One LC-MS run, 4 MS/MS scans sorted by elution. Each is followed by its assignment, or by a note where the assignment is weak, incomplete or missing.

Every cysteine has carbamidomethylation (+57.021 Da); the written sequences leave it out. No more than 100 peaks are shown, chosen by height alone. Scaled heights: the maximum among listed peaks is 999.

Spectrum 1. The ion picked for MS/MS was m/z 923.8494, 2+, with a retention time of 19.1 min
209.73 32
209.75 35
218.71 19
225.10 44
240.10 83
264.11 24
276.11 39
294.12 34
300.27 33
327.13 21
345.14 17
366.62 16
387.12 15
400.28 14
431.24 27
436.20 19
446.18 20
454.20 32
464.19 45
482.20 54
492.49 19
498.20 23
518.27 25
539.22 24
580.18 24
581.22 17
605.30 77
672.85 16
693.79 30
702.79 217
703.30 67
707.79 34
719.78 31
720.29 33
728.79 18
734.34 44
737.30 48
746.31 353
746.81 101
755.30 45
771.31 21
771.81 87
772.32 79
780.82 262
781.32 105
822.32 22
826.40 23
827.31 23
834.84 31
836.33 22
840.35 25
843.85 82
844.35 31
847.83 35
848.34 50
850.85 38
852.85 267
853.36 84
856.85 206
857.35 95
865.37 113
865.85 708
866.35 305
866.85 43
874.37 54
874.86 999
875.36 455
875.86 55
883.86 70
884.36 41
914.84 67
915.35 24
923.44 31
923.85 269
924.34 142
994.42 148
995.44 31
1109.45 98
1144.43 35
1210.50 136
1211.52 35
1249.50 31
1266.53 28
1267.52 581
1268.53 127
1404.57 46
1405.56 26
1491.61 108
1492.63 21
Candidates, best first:
#1 S[Phospho]TSSHGTDEMESSSYR[Label:13C(6)]	moderate
#2 STS[Phospho]SHGTDEMESSSYR[Label:13C(6)]	very low
Too few site-determining ions to place the modification firmly.
Source protein: PHD finger protein 6 (PHF6, Q8IWS0) | Protein positions: 181-196 | Species: Homo sapiens
Peak labels (best match):
- internal SH, 225.10
- b4-H3PO4, 345.14
- y3, 431.24
- b5-H3PO4, 482.20
- y4, 518.27
- b6-H3PO4, 539.22
- b5, 580.18
- y5, 605.30
- y12-H2O²⁺, 693.79
- y12²⁺, 702.79
- y12²⁺+i, 703.30
- y6, 734.34
- y13-H2O²⁺, 737.30
- y13²⁺, 746.31
- y13²⁺+i, 746.81
- b8-H3PO4, 755.30
- y14-H2O²⁺, 780.82
- y14-H2O²⁺+i, 781.32
- y15²⁺, 840.35
- y7, 865.37
- p-H3PO4²⁺, 874.86
- p-H3PO4²⁺+i, 875.36
- p-H3PO4²⁺+2i, 875.86
- p-H2O²⁺, 914.84
- p²⁺, 923.85
- p²⁺+i, 924.34
- y8, 994.42
- y9, 1109.45
- b11-H3PO4, 1144.43
- y10, 1210.50
- y11-H2O, 1249.50
- y11, 1267.52
- y11+i, 1268.53
- y12, 1404.57
- y13, 1491.61

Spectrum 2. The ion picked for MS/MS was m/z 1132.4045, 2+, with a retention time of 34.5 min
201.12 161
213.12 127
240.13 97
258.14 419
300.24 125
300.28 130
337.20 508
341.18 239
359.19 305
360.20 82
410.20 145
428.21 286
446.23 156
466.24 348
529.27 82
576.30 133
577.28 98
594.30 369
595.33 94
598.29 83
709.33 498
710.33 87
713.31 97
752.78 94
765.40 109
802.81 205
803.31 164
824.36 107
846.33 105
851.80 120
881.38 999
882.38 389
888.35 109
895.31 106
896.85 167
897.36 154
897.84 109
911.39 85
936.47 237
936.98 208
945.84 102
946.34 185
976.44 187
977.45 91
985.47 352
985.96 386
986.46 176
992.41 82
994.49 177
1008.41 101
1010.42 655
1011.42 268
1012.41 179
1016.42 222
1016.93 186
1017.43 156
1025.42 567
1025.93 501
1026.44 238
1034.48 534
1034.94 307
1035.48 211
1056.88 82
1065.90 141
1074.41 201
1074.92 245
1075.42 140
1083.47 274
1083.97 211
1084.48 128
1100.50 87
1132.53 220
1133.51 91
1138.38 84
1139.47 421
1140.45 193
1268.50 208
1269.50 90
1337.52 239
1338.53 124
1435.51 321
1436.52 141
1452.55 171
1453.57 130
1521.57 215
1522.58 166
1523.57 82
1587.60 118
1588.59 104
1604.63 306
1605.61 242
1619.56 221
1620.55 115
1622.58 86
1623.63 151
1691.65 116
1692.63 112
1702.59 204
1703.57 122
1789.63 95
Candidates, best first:
#1 TGVTSTS[Phospho]DS[Phospho]EEEGDDQEGEK[Label:2H(4)]	moderate
#2 TGVTST[Phospho]SDS[Phospho]EEEGDDQEGEK[Label:2H(4)]	very low
Too few site-determining ions to place the modification firmly.
Source protein: PC4 and SFRS1-interacting protein (PSIP1, O75475) | Protein positions: 267-286 | Species: Homo sapiens
Peak labels (best match):
- internal VT, 201.12
- b3-H2O, 240.13
- b3, 258.14
- y3, 337.20
- b4-H2O, 341.18
- b4, 359.19
- b4+i, 360.20
- b5-H2O, 428.21
- b5, 446.23
- y4, 466.24
- b6-H2O, 529.27
- y5-H2O, 576.30
- y5-NH3, 577.28
- y5, 594.30
- y6, 709.33
- y6+i, 710.33
- y7, 824.36
- y8, 881.38
- y8+i, 882.38
- y9-H2O, 992.41
- y9, 1010.42
- y9+i, 1011.42
- y10, 1139.47
- y11, 1268.50
- y11+i, 1269.50
- y12-H3PO4, 1337.52
- y12-H3PO4+i, 1338.53
- y12, 1435.51
- y12+i, 1436.52
- y13-H3PO4, 1452.55
- y14-H3PO4, 1619.56
- y14-H3PO4+i, 1620.55

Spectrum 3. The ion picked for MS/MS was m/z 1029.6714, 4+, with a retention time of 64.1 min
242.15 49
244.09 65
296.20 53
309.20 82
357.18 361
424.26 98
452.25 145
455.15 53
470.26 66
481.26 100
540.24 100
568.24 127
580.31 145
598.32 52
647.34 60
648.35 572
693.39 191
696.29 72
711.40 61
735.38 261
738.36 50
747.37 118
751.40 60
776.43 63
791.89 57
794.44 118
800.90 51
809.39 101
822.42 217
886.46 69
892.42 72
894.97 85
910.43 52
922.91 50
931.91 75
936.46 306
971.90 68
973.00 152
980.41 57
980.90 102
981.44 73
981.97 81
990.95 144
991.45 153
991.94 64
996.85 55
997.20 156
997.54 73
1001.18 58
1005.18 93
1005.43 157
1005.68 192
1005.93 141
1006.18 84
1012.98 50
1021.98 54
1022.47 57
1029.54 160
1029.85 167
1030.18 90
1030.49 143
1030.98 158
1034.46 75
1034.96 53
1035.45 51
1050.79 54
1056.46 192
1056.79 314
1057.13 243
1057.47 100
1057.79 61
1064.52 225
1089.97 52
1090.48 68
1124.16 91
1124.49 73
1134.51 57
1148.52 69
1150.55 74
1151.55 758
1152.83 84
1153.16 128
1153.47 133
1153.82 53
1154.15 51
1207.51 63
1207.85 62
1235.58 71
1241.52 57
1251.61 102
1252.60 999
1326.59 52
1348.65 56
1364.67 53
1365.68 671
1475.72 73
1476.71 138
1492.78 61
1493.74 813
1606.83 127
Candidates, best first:
#1 MS[Phospho]PTYSSDPESSDYGHVQSPPSCTSPHQMYVDHYR[Label:13C(6)]	very low
#2 MSPTY[Phospho]SSDPESSDYGHVQSPPSCTSPHQMYVDHYR[Label:13C(6)]	very low
#3 MSPTYS[Phospho]SDPESSDYGHVQSPPSCTSPHQMYVDHYR[Label:13C(6)]	very low
Too few site-determining ions to place the modification firmly.
Peak labels (best match):
- y3, 481.26
- y16²⁺, 990.95
- y16²⁺+i, 991.45
- y16²⁺+2i, 991.94
- p-H3PO4⁴⁺, 1005.18
- p-H3PO4⁴⁺+i, 1005.43
- p-H3PO4⁴⁺+2i, 1005.68
- p-H3PO4⁴⁺+3i, 1005.93
- y17²⁺, 1034.46
- y17²⁺+i, 1034.96
- y27³⁺, 1056.46
- y27³⁺+i, 1056.79
- y27³⁺+2i, 1057.13
- y27³⁺+3i, 1057.47
- y18-NH3²⁺, 1089.97
- y18-NH3²⁺+i, 1090.48
- y30³⁺, 1152.83
- y30³⁺+i, 1153.16
- y22²⁺, 1326.59

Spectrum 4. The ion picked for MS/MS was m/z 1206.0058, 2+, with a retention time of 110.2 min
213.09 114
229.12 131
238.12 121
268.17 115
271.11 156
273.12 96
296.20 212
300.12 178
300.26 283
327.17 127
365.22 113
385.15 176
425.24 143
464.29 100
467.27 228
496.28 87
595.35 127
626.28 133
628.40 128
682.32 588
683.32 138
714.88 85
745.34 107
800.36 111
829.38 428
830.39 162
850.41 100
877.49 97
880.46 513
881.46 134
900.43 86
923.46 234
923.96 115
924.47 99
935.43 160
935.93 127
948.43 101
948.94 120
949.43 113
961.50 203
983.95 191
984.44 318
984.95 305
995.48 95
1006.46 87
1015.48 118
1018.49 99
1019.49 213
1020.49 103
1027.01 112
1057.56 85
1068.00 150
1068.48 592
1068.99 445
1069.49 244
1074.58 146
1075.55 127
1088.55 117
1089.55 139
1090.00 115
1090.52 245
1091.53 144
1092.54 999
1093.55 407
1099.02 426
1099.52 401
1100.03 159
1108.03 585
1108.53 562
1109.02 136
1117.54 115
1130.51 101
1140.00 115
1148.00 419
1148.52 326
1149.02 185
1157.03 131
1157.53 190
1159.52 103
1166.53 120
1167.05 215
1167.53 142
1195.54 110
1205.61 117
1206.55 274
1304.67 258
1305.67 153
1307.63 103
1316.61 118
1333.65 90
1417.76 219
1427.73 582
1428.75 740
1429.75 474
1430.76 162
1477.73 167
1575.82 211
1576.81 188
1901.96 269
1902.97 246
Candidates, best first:
#1 S[Phospho]GSSS[Phospho]PDSEITELK[Label:2H(4)]FPSINHD	low
#2 S[Phospho]GSS[Phospho]SPDSEITELK[Label:2H(4)]FPSINHD	very low
#3 SGSS[Phospho]S[Phospho]PDSEITELK[Label:2H(4)]FPSINHD	very low
#4 S[Phospho]GS[Phospho]SSPDSEITELK[Label:2H(4)]FPSINHD	very low
Too few site-determining ions to place the modification firmly.
Peak labels (best match):
- y2, 271.11
- y3, 385.15
- y6, 682.32
- y6+i, 683.32
- y7, 829.38
- y7+i, 830.39
- y16²⁺, 923.46
- y16²⁺+i, 923.96
- y16²⁺+2i, 924.47
- y8, 961.50
- y9-NH3, 1057.56
- y9, 1074.58
- p-H3PO4²⁺, 1157.03
- p-H3PO4²⁺+i, 1157.53
- y11, 1304.67
- y11+i, 1305.67
- y12, 1417.76

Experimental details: The analysed material came from Homo sapiens. The sample: strain: Jurkat (CD22BBz CAR clone) co-incubated with NALM6; material: cells; time: 15 min co-incubation; extract: phosphopeptides (TiO2 and Fe-NTA enrichment); fraction: high pH fraction 5. Cleavage enzyme: trypsin. Acquisition details: instrument Q Exactive HF-X, fragmentation HCD.